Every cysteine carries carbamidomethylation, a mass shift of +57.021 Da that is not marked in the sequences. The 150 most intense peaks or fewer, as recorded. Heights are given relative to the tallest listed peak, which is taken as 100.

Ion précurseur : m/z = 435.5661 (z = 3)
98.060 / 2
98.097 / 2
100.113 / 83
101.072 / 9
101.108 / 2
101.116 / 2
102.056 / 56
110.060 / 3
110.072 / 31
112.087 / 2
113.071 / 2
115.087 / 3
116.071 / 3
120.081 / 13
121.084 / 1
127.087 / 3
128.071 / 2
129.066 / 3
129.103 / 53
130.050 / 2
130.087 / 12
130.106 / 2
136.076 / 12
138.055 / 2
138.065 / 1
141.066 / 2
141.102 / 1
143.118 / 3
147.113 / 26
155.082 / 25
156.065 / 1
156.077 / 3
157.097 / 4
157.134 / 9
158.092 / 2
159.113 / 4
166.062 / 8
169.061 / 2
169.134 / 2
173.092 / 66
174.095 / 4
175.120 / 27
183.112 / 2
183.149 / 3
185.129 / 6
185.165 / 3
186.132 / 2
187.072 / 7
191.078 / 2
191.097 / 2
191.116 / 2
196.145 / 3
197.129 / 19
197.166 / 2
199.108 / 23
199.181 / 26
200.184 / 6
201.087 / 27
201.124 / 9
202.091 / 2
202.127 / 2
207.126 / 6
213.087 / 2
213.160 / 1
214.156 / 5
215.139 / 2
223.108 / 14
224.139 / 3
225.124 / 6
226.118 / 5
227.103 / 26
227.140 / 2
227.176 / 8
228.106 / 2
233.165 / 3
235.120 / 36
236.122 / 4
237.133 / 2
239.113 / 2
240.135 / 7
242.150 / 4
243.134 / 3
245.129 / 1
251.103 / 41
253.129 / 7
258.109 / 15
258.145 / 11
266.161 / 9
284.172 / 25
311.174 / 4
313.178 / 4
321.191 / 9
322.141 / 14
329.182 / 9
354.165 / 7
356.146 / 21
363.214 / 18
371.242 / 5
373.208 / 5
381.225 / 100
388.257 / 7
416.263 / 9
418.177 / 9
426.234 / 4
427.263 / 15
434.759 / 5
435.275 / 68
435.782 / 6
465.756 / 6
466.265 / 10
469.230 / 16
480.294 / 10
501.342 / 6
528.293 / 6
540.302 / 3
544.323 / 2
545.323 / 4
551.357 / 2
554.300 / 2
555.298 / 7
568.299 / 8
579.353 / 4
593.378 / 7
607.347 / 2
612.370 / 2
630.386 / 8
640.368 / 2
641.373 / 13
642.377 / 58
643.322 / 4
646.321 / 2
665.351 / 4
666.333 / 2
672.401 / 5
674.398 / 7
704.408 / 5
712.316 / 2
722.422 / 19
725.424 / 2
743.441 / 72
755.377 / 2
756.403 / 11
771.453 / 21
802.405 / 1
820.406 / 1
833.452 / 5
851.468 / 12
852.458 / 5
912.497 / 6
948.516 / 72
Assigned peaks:
147.113  y1
284.172  y2
381.225  y3
191.116  y3++
480.294  y4
593.378  y5
722.422  y6
851.468  y7
426.234  y7++
948.516  y8
201.087  b2
258.109  b3
712.316  b7
129.103  y1-H2O
130.087  y1-NH3
266.161  y2-H2O
363.214  y3-H2O
704.408  y6-H2O
833.452  y7-H2O
465.756  y8-H2O++
173.092  a2
356.146  PEE internal
469.230  PEEL internal
568.299  PEELV internal
665.351  PEELVP internal
101.108  imm(K)
102.056  imm(E)
110.072  imm(H)
130.106  y1-H2O M+1
174.095  a2 M+1
202.091  b2 M+1
Proposed peptide: AEGVPEELVPHK - 99%
Molecular formula: C58H93N15O19 | Calculated mass: 1303.6772 Da | Backbone bonds with an ion: 10 of 11 | Protein: Glucose-6-phosphate isomerase (pgi, A0ABY3Z9F7) | Species: Streptomyces rimosus | Precursor neutral mass: 1303.676 Da | Residues whose order the peaks leave open: A1-E2

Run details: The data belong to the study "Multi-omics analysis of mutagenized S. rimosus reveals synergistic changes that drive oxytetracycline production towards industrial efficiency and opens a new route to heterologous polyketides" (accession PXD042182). The sample was sourced from Streptomyces rimosus subsp. rimosus. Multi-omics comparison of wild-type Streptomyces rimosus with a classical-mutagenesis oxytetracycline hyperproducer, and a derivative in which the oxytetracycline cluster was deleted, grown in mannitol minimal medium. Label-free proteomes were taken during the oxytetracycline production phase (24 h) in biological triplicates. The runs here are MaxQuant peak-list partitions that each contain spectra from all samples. Conditions of this sample: material: cells. Protein cleavage by trypsin. MS used: Q Exactive HF. Fragment peaks have been charge-reduced to 1+ wherever their charge could be determined.